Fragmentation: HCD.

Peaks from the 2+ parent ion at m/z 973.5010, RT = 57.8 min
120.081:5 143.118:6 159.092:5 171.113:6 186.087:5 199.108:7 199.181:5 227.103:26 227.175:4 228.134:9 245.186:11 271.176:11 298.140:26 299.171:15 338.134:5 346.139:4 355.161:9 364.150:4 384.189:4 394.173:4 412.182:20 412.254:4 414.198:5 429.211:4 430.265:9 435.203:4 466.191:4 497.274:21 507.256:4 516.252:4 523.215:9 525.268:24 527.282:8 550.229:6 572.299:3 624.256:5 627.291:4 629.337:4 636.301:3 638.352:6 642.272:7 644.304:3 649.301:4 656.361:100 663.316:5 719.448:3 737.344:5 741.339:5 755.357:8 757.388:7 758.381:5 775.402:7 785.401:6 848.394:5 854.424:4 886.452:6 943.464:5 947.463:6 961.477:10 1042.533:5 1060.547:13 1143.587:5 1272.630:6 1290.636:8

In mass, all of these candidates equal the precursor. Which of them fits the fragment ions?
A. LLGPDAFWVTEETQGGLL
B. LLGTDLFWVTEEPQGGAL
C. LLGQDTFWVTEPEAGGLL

C, that is, LLGQDTFWVTEPEAGGLL. Count the b and y ions that match: 3 for A, 1 for B and 12 for C.

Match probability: 99%
Identified fragments: imm. F (120.081) | internal LG-CO (143.118) | imm. W (159.092) | internal LG (171.113) | internal GQ (186.087) | internal EP-CO (199.108) | a2+ (199.181) | internal EP (227.103) | b2+ (227.175) | internal GGL (228.134) | y2+ (245.186) | internal PEA (298.140) | internal LGQ (299.171) | internal DTF-H2O (346.139) | internal PEAG (355.161) | internal DTF (364.150) | internal PEAGG (412.182) | b4+ (412.254) | internal LGQD (414.198) | y5+ (430.265) | internal TFW (435.203) | internal PEAGGL (525.268) | b5+ (527.282) | internal DTFW (550.229) | y7-H2O+ (638.352) | y7+ (656.361) | b7-H2O+ (757.388) | b7+ (775.402) | y8+ (785.401) | y9+ (886.452) | b8-H2O+ (943.464) | b8+ (961.477) | b9-H2O+ (1042.533) | b9+ (1060.547) | b10-H2O+ (1143.587) | b11-H2O+ (1272.630) | b11+ (1290.636)